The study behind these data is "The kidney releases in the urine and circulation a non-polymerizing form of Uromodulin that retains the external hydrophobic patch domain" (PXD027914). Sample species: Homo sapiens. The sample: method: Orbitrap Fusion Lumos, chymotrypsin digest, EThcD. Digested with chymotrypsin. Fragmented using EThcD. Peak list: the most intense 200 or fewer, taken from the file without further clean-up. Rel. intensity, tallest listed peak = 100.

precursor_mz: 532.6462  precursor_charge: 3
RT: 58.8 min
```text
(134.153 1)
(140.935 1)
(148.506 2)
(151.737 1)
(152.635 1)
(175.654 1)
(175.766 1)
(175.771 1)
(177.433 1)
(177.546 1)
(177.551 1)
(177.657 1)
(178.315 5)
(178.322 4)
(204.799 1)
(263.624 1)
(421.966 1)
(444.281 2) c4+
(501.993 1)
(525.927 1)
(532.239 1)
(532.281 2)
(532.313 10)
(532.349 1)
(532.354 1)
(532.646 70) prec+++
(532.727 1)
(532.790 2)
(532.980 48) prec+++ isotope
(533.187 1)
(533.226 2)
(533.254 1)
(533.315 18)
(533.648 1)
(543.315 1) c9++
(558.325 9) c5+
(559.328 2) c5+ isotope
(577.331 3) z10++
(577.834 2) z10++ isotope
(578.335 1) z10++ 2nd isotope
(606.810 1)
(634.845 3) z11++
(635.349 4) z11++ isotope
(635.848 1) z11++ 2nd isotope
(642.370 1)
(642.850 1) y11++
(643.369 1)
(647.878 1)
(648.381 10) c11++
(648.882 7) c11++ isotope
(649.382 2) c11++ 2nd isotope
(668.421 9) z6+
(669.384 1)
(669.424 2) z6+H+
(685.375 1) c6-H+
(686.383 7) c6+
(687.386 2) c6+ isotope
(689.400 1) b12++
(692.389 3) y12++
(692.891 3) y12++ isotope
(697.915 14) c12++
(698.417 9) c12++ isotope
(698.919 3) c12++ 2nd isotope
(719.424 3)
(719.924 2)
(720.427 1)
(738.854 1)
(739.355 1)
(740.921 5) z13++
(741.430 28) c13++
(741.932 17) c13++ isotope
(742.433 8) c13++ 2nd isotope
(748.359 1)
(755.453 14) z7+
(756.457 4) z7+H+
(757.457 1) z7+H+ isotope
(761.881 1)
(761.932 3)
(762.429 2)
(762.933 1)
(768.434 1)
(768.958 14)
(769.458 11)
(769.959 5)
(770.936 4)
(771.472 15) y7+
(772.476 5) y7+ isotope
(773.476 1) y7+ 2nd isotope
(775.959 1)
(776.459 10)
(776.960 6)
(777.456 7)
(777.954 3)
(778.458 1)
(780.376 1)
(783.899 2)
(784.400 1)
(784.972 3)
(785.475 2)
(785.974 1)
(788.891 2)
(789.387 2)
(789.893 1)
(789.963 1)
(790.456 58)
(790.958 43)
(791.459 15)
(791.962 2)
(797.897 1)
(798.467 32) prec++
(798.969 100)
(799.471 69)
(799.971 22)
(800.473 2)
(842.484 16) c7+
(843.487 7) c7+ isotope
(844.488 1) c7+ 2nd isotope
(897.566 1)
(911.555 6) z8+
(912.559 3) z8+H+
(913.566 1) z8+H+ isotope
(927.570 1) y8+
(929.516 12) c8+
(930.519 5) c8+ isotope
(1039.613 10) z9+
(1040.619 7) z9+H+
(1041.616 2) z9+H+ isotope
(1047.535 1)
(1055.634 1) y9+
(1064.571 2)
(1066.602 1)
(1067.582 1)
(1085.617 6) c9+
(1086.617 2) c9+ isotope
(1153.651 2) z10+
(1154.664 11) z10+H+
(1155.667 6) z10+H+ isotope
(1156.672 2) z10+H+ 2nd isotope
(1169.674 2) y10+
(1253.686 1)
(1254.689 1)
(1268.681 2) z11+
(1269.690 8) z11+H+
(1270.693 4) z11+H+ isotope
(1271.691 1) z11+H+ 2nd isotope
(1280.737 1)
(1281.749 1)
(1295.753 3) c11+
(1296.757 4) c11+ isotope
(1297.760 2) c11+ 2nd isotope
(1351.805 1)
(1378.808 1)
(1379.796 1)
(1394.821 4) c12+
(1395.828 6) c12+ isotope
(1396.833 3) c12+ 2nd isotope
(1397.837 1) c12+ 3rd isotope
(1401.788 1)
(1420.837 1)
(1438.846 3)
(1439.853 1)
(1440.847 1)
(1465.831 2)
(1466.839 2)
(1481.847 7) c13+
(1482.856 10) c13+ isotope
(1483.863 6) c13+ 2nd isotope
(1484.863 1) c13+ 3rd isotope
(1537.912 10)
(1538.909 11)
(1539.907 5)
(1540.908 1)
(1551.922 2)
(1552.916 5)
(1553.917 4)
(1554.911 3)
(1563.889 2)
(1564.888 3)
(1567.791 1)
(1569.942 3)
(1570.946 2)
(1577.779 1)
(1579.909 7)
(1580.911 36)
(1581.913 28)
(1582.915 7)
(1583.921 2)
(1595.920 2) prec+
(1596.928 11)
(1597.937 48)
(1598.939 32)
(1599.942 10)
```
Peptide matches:
  VLVDNQRSRLPVSL: 99%
Modifications: none | Elemental formula: C69H122N22O21 | Calculated monoisotopic mass: 1594.9155 Da | Mass error: +0.8 ppm | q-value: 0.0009 | Organism: Homo sapiens | Precursor neutral mass: 1594.917 Da | Residues the ladder does not order: L10-P11